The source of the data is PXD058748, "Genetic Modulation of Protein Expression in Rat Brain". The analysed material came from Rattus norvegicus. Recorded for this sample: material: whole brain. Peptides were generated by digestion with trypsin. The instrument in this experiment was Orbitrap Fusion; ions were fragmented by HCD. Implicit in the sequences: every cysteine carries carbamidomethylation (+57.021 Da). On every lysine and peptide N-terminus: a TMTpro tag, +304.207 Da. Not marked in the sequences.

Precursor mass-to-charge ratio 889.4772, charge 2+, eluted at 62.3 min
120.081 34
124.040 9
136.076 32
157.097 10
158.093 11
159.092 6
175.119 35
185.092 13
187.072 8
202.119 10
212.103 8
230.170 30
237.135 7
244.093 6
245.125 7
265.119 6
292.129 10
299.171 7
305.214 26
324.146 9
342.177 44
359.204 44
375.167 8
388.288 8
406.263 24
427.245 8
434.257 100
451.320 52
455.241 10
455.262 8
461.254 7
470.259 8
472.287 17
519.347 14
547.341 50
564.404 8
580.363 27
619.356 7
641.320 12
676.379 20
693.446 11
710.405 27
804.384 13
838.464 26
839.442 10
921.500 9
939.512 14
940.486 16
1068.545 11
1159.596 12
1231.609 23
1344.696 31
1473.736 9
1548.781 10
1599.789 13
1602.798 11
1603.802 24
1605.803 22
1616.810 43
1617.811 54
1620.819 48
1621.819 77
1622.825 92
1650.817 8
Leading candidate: EIYQTYGFLPSR [0.99]
Chemical formula: C77[13C]7H125N17[15N]2O23 | Calculated mass: 1776.9371 Da | Error: +1.5 ppm | Protein match: Heat shock 70 kDa protein 13 (Hspa13, O35162) | Position in protein: 270-281 | Species: Rattus norvegicus | Observed mass: 1776.940 Da | Residues the ladder does not order: P10-S11
Fragment ions: 120.08 (immonium F), 136.08 (immonium Y), 157.10 (int PS-CO), 158.09 (y1-NH3), 175.12 (y1), 185.09 (int PS), 245.13 (y2-NH3), 265.12 (int TY), 292.13 (int YQ), 305.21 (intact tag), 342.18 (y3-NH3), 359.20 (y3), 406.26 (a1), 434.26 (b1), 455.26 (y4-NH3), 472.29 (y4), 519.35 (a2), 547.34 (b2), 619.36 (y5), 676.38 (y6), 710.41 (b3), 838.46 (b4), 839.44 (y7), 921.50 (b5-H2O), 939.51 (b5), 940.49 (y8), 1068.55 (y9), 1159.60 (b7), 1231.61 (y10), 1344.70 (y11)